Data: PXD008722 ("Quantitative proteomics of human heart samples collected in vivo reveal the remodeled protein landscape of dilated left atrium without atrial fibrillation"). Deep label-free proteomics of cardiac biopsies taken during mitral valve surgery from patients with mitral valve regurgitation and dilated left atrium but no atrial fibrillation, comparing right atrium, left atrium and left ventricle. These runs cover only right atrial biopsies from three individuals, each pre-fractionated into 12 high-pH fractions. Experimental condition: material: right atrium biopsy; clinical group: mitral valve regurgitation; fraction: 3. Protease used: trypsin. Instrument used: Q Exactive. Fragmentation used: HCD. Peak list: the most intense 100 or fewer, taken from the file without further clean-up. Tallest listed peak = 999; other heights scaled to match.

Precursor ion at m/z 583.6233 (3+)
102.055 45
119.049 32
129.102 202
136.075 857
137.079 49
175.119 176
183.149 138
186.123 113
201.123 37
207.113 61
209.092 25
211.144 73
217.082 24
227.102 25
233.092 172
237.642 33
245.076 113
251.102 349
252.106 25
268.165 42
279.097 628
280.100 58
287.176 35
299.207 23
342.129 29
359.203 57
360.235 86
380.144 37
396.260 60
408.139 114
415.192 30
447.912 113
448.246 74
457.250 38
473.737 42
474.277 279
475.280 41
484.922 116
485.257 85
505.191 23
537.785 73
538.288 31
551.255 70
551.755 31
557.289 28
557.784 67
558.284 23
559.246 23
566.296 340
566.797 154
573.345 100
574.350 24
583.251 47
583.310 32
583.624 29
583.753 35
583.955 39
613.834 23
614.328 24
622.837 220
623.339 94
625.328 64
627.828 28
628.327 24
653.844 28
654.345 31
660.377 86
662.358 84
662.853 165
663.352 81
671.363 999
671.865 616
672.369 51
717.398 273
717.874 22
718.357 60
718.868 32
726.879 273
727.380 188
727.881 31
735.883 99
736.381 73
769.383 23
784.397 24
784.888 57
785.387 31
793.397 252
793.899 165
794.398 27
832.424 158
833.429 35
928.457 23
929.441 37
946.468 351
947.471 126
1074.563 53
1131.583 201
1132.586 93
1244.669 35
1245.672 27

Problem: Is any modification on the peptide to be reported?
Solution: None.

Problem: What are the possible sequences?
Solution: YDEPLGKNDGSVNGKR (confidence 0.99)

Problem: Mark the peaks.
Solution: 175.119 = y(1), 360.235 = y(3), 474.277 = y(4), 237.642 = y(4)^2, 573.345 = y(5), 287.176 = y(5)^2, 660.377 = y(6), 717.398 = y(7), 359.203 = y(7)^2, 832.424 = y(8), 946.468 = y(9), 473.737 = y(9)^2, 1074.563 = y(10), 537.785 = y(10)^2, 1131.583 = y(11), 566.296 = y(11)^2, 1244.669 = y(12), 622.837 = y(12)^2, 671.363 = y(13)^2, 447.912 = y(13)^3, 735.883 = y(14)^2, 793.397 = y(15)^2, 279.097 = b(2), 408.139 = b(3), 505.191 = b(4), 457.250 = y(4)-NH3, 928.457 = y(9)-H2O, 929.441 = y(9)-NH3, 557.289 = y(11)-H2O^2, 557.784 = y(11)-NH3^2, 613.834 = y(12)-H2O^2, 614.328 = y(12)-NH3^2, 662.358 = y(13)-H2O^2, 662.853 = y(13)-NH3^2, 726.879 = y(14)-H2O^2, 784.397 = y(15)-H2O^2, 784.888 = y(15)-NH3^2, 251.102 = a(2), 380.144 = a(3), 583.624 = parent^3, 183.149 = PL-CO internal, 186.123 = GK internal, 209.092 = EP-H2O internal, 211.144 = PL internal, 217.082 = DE-CO internal, 227.102 = EP internal, 245.076 = DE internal, 268.165 = PLG internal, 299.207 = LGK internal, 342.129 = DEP internal, 396.260 = PLGK internal, 415.192 = GKND internal, 625.328 = PLGKND internal, 102.055 = E immonium, 136.075 = Y immonium, 137.079 = Y immonium isotope, 252.106 = a(2) isotope, 280.100 = b(2) isotope, 448.246 = y(13)^3 isotope, 475.280 = y(4) isotope, 538.288 = y(10)^2 isotope, 558.284 = y(11)-NH3^2 isotope, 566.797 = y(11)^2 isotope, 574.350 = y(5) isotope, 583.955 = parent^3 isotope, 623.339 = y(12)^2 isotope, 663.352 = y(13)-NH3^2 isotope, 671.865 = y(13)^2 isotope, 672.369 = y(13)^2 2nd isotope, 727.380 = y(14)-H2O^2 isotope, 727.881 = y(14)-H2O^2 2nd isotope, 736.381 = y(14)^2 isotope, 785.387 = y(15)-NH3^2 isotope, 793.899 = y(15)^2 isotope, 794.398 = y(15)^2 2nd isotope, 833.429 = y(8) isotope, 947.471 = y(9) isotope, 1132.586 = y(11) isotope, 1245.672 = y(12) isotope